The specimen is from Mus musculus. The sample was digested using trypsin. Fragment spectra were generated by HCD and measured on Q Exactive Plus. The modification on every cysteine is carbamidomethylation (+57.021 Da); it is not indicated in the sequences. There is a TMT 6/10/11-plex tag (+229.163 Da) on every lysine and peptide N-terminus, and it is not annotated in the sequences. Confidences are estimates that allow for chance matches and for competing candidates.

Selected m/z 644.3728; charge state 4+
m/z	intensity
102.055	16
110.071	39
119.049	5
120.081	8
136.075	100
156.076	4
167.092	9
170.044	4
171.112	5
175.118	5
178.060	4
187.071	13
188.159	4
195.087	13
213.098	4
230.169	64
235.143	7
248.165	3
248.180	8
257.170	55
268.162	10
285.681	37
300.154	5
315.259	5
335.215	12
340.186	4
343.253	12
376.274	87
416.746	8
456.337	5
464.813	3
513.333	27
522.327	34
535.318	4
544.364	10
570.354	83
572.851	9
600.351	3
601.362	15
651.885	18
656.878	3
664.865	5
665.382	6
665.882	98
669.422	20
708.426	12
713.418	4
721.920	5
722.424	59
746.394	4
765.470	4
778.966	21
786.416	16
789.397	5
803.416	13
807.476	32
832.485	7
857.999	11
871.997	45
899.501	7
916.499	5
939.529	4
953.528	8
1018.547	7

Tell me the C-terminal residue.
Lysine, written K.

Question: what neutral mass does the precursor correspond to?
It comes to 2573.462 Da, via (m/z − 1.00728) × 4.

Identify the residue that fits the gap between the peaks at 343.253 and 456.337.
The distance between the peaks is 113.084, which fits the residue mass of leucine or isoleucine (L/I), 113.084.

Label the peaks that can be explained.
376.27 [y1] | 513.33 [y2] | 257.17 [y2++] | 570.35 [y3] | 285.68 [y3++] | 669.42 [y4] | 335.22 [y4++] | 832.49 [y5] | 416.75 [y5++] | 1018.55 [y7] | 340.19 [y7+++] | 343.25 [b1] | 456.34 [b2] | 464.81 [b4++] | 522.33 [b5++] | 572.85 [b6++] | 601.36 [b7++] | 665.88 [b8++] | 722.42 [b9++] | 778.97 [b10++] | 807.48 [b11++] | 872.00 [b12++] | 953.53 [b13++] | 656.88 [b8-H2O++] | 713.42 [b9-H2O++] | 315.26 [a1] | 167.09 [internal-GH-CO] | 171.11 [internal-LG] | 187.07 [internal-GE] | 195.09 [internal-GH] | 300.15 [internal-GEL] | 102.06 [imm(E)] | 110.07 [imm(H)] | 136.08 [imm(Y)] | 230.17 [tag ion]

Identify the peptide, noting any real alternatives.
LLDKDTGELLGEYVGHK [99%]

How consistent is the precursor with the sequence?
That is an error of -2.0 ppm, since the calculated m/z is 644.3741.

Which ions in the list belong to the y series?
y1, y2, y3, y4, y5 and y7.